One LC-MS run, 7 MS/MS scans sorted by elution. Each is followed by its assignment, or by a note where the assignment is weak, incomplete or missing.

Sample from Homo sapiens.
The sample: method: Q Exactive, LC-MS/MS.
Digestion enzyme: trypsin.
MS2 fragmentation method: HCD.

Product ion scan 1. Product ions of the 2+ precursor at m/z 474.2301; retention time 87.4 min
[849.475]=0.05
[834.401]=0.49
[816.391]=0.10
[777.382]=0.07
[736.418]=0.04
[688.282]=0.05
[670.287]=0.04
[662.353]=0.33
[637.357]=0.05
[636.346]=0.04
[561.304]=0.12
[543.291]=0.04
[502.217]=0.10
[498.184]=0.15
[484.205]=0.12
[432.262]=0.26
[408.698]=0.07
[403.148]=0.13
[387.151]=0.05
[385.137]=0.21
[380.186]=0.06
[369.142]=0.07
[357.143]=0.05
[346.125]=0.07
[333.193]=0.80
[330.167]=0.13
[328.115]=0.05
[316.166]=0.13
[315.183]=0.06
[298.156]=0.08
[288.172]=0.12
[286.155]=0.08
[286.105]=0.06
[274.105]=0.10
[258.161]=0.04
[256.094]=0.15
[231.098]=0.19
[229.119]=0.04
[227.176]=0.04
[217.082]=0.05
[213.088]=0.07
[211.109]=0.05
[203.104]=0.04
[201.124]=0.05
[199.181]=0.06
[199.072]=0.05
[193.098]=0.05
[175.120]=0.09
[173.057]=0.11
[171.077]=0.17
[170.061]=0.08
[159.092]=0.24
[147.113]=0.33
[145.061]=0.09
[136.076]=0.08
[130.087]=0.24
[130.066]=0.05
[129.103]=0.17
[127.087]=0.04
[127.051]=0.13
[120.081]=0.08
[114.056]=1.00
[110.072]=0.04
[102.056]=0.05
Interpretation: [Acetyl]-AGDTEVWK (0.99)
Peaks accounted for: b1+ 114.06; y2+ 333.19; y7+ 834.40; y1+ 147.11; y5+ 662.35; y3+ 432.26; imm W 159.09; y1-NH3+ 130.09; internal-TE 231.10; y1-H2O+ 129.10; b2+ 171.08; b5-H2O+ 498.18; internal-GDT-H2O 256.09; internal-GDTE 403.15; internal-TEV 330.17; y2-NH3+ 316.17; y4+ 561.30; internal-GD 173.06; internal-GDT 274.11; y7-H2O+ 816.39; internal-GD-CO 145.06; internal-VW 286.16; y7-H2O++ 408.70; internal-TE-H2O 213.09; b4-H2O+ 369.14; y6+ 777.38; internal-DTE 346.13; b3+ 286.11; y2-H2O+ 315.18; y6-H2O++ 380.19; internal-DTE-H2O 328.12; imm E 102.06; internal-DT 217.08; internal-EV-H2O 211.11; b4+ 387.15; internal-EV-CO 201.12; internal-DT-H2O 199.07; y4-H2O+ 543.29; internal-VW-CO 258.16; internal-TE-CO 203.10; internal-EV 229.12

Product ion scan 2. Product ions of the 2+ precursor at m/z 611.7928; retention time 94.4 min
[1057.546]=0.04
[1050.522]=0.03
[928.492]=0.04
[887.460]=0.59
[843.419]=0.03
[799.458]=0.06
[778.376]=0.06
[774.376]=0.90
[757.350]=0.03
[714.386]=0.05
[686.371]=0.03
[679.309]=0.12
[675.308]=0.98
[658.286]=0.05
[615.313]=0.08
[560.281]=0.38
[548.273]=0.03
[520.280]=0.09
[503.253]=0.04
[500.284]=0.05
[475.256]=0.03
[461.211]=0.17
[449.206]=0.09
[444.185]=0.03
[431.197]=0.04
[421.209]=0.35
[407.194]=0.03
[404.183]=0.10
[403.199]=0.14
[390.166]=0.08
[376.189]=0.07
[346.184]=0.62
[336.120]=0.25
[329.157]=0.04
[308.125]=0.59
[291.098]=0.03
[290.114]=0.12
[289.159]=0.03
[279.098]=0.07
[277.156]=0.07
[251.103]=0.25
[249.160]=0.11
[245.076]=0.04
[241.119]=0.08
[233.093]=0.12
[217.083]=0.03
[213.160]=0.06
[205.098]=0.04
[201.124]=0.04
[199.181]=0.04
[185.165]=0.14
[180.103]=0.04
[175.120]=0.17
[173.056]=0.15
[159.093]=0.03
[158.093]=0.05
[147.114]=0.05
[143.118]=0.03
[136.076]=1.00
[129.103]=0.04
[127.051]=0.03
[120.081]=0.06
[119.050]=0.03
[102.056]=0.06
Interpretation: GN[Deamidated]YLVDVDGNR (0.99)
Peaks accounted for: imm Y 136.08; y6+ 675.31; y7+ 774.38; y3+ 346.18; y8+ 887.46; a3+ 308.13; y5+ 560.28; a4+ 421.21; internal-N[Deamidated]Y-CO 251.10; b3+ 336.12; y1+ 175.12; y4+ 461.21; b2+ 173.06; internal-LV-CO 185.17; internal-YL-CO 249.16; a5+ 520.28; b4+ 449.21; internal-N[Deamidated]Y 279.10; internal-YL 277.16; internal-LV 213.16; y1-NH3+ 158.09; y6-NH3+ 658.29; b4-H2O+ 431.20; y3-NH3+ 329.16; y7-NH3+ 757.35; y4-NH3+ 444.19; b5+ 548.27; y9+ 1050.52

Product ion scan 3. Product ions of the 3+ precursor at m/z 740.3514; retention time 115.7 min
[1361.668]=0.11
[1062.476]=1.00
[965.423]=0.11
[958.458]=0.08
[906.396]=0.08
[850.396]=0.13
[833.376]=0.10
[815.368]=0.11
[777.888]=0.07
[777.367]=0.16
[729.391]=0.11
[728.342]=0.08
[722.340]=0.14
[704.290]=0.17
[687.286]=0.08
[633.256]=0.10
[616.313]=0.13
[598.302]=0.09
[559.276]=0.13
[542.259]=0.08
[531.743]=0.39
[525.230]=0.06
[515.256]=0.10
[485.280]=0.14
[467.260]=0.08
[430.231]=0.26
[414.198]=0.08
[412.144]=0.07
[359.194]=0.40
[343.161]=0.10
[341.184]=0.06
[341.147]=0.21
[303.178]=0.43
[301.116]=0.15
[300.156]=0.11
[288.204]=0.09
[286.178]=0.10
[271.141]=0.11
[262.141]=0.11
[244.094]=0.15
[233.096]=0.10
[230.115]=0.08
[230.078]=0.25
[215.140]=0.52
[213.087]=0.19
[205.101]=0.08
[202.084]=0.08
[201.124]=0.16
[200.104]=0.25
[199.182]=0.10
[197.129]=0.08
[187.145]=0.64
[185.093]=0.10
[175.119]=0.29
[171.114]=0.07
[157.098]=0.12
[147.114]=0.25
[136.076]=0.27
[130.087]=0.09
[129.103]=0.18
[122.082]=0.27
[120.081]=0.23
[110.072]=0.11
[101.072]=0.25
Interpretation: TLAQAMLNN[Deamidated]AQPDQYEAPDK (0.55); alternatively TLAQAMLN[Deamidated]NAQPDQYEAPDK (0.40)
Positional isomers that this scan does not fully resolve.
Peaks accounted for, assuming the first: y9+ 1062.48; a2+ 187.15; b2+ 215.14; y3+ 359.19; y9++ 531.74; imm Y 136.08; y4+ 430.23; imm Q 101.07; internal-AQ 200.10; internal-NN[Deamidated] 230.08; y1+ 147.11; internal-QPD 341.15; internal-PD 213.09; y1-H2O+ 129.10; internal-PDQYEA 704.29; internal-NN[Deamidated]A 301.12; internal-DQ 244.09; y6+ 722.34; b5+ 485.28; y7+ 850.40; y5+ 559.28; b6+ 616.31; y2+ 262.14; b7+ 729.39; y8+ 965.42; internal-AQA 271.14; y7-NH3+ 833.38; b3+ 286.18; internal-LNN[Deamidated] 343.16; internal-PD-CO 185.09; internal-PDQYE 633.26; y1-NH3+ 130.09; b6-H2O+ 598.30; b5-H2O+ 467.26; internal-NN[Deamidated]-CO 202.08; internal-LNN[Deamidated]A 414.20; b9+ 958.46; b2-H2O+ 197.13; y3-H2O+ 341.18

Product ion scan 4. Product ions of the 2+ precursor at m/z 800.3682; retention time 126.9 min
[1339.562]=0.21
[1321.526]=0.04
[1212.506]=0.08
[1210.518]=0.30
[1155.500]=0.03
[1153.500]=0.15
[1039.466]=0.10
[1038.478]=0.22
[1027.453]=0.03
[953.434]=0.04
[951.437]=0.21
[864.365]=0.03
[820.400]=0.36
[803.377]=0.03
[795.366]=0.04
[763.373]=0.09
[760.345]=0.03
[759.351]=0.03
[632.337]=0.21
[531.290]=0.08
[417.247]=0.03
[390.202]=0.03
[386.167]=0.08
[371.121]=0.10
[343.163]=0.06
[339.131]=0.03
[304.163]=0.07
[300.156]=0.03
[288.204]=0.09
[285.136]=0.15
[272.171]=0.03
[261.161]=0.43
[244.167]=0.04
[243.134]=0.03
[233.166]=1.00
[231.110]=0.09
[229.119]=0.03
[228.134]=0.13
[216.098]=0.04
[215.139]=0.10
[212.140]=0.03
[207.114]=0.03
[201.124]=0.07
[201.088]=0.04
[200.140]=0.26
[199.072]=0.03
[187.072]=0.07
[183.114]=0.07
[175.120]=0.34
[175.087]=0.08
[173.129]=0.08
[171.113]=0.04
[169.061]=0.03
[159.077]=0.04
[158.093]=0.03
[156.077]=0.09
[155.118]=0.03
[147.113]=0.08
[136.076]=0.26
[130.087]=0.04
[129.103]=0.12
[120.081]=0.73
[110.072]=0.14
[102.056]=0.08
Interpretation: FLEGN[Deamidated]SMGMTNLER (0.99)
Peaks accounted for: a2+ 233.17; imm F 120.08; b2+ 261.16; y7+ 820.40; y1+ 175.12; y11+ 1210.52; internal-NL-CO 200.14; y9+ 1038.48; y12+ 1339.56; y8+ 951.44; y5+ 632.34; y10+ 1153.50; internal-NL 228.13; internal-LE-CO 215.14; y6+ 763.37; y4+ 531.29; imm E 102.06; y2+ 304.16; internal-EG 187.07; internal-EG-CO 159.08; internal-TN 216.10; y1-NH3+ 158.09; internal-LE 243.13; y3+ 417.25; internal-LEG 300.16; b3+ 390.20; internal-EG-H2O 169.06; y7-NH3+ 803.38

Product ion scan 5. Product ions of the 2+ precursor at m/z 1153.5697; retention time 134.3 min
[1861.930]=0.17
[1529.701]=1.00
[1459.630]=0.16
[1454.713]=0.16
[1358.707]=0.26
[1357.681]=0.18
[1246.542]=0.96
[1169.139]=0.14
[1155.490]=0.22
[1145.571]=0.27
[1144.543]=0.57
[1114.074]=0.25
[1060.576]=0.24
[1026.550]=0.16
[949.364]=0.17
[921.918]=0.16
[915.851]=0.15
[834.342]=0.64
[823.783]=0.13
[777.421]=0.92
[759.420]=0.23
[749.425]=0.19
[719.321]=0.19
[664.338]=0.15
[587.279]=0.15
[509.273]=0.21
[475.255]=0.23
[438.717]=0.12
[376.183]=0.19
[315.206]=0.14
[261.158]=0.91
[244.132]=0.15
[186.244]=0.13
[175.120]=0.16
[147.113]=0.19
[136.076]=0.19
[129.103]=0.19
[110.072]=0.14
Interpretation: EIGNLLHPSVPISN[Deamidated]DEDVDNK (0.90)
Peaks accounted for: y14+ 1529.70; y11+ 1246.54; b7+ 777.42; y2+ 261.16; y7+ 834.34; p-H2O++ 1144.54; b10+ 1060.58; b7-H2O+ 759.42; y4+ 475.26; b5-H2O+ 509.27; y6+ 719.32; y3+ 376.18; y1+ 147.11; y1-H2O+ 129.10; y8+ 949.36; y2-NH3+ 244.13; imm H 110.07

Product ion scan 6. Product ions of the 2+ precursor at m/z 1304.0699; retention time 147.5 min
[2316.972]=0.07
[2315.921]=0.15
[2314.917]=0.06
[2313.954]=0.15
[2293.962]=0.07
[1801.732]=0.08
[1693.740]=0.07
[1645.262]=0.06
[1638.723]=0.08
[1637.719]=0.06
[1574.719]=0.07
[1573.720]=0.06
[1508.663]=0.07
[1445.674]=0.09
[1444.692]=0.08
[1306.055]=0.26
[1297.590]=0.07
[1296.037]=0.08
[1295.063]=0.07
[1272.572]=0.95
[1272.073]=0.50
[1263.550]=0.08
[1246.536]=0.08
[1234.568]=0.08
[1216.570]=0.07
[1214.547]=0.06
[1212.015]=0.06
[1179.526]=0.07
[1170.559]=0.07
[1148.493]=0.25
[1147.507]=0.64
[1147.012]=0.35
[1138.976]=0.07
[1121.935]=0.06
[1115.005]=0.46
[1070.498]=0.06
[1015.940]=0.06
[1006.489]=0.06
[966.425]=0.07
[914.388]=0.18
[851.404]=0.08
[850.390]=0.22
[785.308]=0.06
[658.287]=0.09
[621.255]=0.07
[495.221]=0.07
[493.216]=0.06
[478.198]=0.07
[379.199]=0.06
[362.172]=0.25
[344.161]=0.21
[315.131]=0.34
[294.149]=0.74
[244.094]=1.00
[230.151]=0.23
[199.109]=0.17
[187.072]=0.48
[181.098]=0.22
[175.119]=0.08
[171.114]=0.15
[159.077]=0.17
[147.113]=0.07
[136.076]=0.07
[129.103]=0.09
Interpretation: DAGAPTYMYEFQYRPSFSSDM[Oxidation]K (0.99)
Peaks accounted for: b3+ 244.09; p-CH4SO++ M+1 1272.57; y2+ 294.15; y18++ M+1 1147.51; p-CH4SO++ 1272.07; b2+ 187.07; y18-CH4SO++ 1115.01; y18++ 1147.01; b4+ 315.13; internal-PTY 362.17; b20-H2O++ 1148.49; y2-CH4SO+ 230.15; internal-PT-H2O 181.10; internal-PTY-H2O 344.16; y8+ 914.39; a2+ 159.08; internal-PT 199.11; b20+ 2313.95; internal-PT-CO 171.11; y1-H2O+ 129.10; b7-H2O+ 658.29; y12-CH4SO+ 1444.69; y21++ 1246.54; y13+ M+1 1638.72; y1+ 147.11; p-H2O++ 1295.06; internal-PSFSSD 621.26; b14+ 1693.74; y15++ 966.43; y12+ 1508.66; imm Y 136.08; y4-H2O+ 478.20; b6-H2O+ 495.22; y13+ 1637.72; y9+ 1070.50; internal-PTYM 493.22; y21-CH4SO++ 1214.55

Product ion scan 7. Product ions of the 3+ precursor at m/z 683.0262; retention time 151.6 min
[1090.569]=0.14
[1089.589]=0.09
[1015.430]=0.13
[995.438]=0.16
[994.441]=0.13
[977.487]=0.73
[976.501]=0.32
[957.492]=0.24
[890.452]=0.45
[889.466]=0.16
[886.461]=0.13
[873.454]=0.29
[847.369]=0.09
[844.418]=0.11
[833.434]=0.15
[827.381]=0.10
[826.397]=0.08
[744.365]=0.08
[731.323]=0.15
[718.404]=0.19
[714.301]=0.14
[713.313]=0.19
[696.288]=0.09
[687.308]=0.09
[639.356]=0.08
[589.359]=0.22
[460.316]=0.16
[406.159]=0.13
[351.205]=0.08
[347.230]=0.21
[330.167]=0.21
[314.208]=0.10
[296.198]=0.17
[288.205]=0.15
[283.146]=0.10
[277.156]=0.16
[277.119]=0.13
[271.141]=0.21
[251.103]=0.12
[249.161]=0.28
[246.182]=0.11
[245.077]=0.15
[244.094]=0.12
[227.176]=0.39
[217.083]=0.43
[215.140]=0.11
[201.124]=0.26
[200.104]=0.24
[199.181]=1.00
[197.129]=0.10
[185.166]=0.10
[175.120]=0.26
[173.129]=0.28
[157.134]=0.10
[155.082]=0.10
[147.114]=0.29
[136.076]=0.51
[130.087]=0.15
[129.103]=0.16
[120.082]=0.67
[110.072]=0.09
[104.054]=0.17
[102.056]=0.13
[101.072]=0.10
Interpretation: LISLTDENALSGN[Deamidated]EELTVK (0.99)
Peaks accounted for: a2+ 199.18; y9+ 977.49; y8+ 890.45; b2+ 227.18; y1+ 147.11; b9+ 957.49; y5+ 589.36; y3+ 347.23; internal-LTD 330.17; y6+ 718.40; b3-H2O+ 296.20; y4+ 460.32; y1-H2O+ 129.10; y1-NH3+ 130.09; y7+ 833.43; y10+ 1090.57; b8+ 886.46; imm E 102.06; y2+ 246.18; b3+ 314.21